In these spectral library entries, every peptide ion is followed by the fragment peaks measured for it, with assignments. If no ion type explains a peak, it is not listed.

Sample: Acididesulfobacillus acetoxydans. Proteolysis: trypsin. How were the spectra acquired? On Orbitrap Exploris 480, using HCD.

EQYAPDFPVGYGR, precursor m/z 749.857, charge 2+
101.072 6 immonium Q
102.056 9 a1
120.082 10 immonium F
136.076 45 immonium Y
175.119 12 y1
213.089 5 internal PD
240.099 20 b2-H2O
241.082 5 b2-NH3
258.110 28 b2
403.162 36 b3-H2O
421.173 10 b3
452.228 6 y4
504.253 11 y9++
648.349 25 y6
795.419 38 y7
910.449 7 y8
1007.500 100 y9
1241.591 24 y11
Confidence in the match: 0.99

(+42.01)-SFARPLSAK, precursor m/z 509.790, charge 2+
102.056 42 a1
120.081 100 immonium F
129.103 52 y1-H2O
130.050 9 b1
130.087 33 y1-NH3
147.114 50 y1
200.140 7 y2-H2O
218.150 16 y2
259.109 25 b2-H2O
305.184 13 y3
445.271 21 y8++
500.785 15 precursor-H2O++
504.262 24 b4
515.324 16 y5
686.402 12 a6
714.397 20 b6
725.433 7 y7-NH3
742.462 20 y7
773.434 9 a7
783.423 11 b7-H2O
801.429 39 b7
844.473 45 a8
872.469 49 b8
Confidence in the match: 0.99

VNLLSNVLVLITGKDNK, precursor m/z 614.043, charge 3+
129.103 31 y1-H2O
186.125 17 a2
197.094 25 b2-NH3
200.140 14 internal NL-CO
202.082 14 internal SN
214.120 100 b2
227.177 11 internal LL
228.135 15 internal NL
261.158 21 y2
301.153 23 internal SNV
327.205 28 b3
414.239 25 internal LSNV
527.318 12 b5
561.300 34 y5
662.348 46 y6
700.912 68 y13++
757.458 31 y14++
775.432 49 y7
814.003 20 y15++
888.519 52 y8
987.592 33 y9
1100.662 49 y10
Confidence in the match: 0.90

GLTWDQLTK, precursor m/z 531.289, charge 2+
101.072 2 immonium Q
129.103 9 y1-H2O
130.087 6 y1-NH3
143.119 100 a2
147.114 15 y1
159.092 11 immonium W
171.114 38 b2
187.146 4 internal LT-CO
215.141 3 internal LT
230.152 4 y2-H2O
244.093 6 internal DQ
248.162 21 y2
260.141 21 internal TW-CO
270.126 3 internal TW-H2O
272.162 11 b3
288.136 14 internal TW
302.116 2 internal WD
357.180 4 internal DQL
361.246 10 y3
385.151 2 internal TWD-H2O
387.197 7 y6-NH3++
395.712 4 y6++
403.166 3 internal TWD
430.173 7 internal WDQ
437.231 5 y7-H2O++
446.235 11 y7++
458.230 4 internal DQLT
471.296 4 y4-H2O
472.281 6 y4-NH3
489.305 16 y4
493.768 5 y8-H2O++
522.281 26 precursor-H2O++
543.261 2 internal WDQL
555.265 3 b5-H2O
587.312 3 y5-NH3
604.333 79 y5
683.320 4 b6-H2O
773.385 3 y6-NH3
790.413 69 y6
796.403 4 b7-H2O
873.445 6 y7-H2O
891.463 72 y7
Confidence in the match: 0.99